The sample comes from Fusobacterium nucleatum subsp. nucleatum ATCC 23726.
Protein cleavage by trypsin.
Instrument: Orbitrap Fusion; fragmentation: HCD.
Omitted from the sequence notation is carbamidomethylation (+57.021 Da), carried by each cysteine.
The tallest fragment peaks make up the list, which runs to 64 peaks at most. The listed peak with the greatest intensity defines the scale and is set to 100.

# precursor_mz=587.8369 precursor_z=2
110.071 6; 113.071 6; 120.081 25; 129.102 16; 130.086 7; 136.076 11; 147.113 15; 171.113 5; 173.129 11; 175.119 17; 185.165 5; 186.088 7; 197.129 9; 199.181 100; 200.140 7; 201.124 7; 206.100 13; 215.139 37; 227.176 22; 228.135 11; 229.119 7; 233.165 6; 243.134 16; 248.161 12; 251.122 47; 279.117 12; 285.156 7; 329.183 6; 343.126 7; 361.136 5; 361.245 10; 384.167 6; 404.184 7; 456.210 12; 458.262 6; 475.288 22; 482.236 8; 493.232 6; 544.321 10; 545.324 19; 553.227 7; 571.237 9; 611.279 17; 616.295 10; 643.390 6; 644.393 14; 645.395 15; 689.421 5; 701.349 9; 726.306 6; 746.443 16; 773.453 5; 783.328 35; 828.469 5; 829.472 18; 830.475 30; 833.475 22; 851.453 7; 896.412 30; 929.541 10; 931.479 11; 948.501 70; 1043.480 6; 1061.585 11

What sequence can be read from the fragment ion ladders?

Precursor record: m/z 587.8369 | charge 2+ | neutral mass 1173.659 Da.

y series | from C-terminus | start H2O + H+ (19.018):
y1 147.113: +128.095 = K
y2 248.161: +101.048 = T
y3 361.245: +113.084 = L/I
y4 475.288: +114.043 = N
y6 689.421: +214.133 = possibly L/I + T
y7 746.443: +57.022 = G
y8 833.475: +87.032 = S
y9 948.501: +115.026 = maybe D
y10 1061.585: +113.084 = L/I
Last y ion to MH+: 113.08 = L/I

Result: LL[115.026]SG[214.133]NLTK, incomplete where a mass is shown. L is written for L/I.

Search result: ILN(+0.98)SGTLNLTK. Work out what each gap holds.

115.026 Da is N(+0.98), whose residues add up to 115.027.
214.133 Da is TL, whose residues add up to 214.132.
The peptide's calculated mass is 1173.661 Da.

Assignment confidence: 0.99
Peak labels: a(2) (199.181), y(9) (948.501), y(4) (475.288), y(8) (833.475), b(2) (227.176), y(1)-H2O (129.102), y(7) (746.443), y(1) (147.113), y(2) (248.161), y(10) (1061.585), y(9)-NH3 (931.479), y(3) (361.245), y(1)-NH3 (130.086), y(4)-NH3 (458.262), int TLN (329.183), y(6) (689.421), int N(+0.98)SGT (361.136)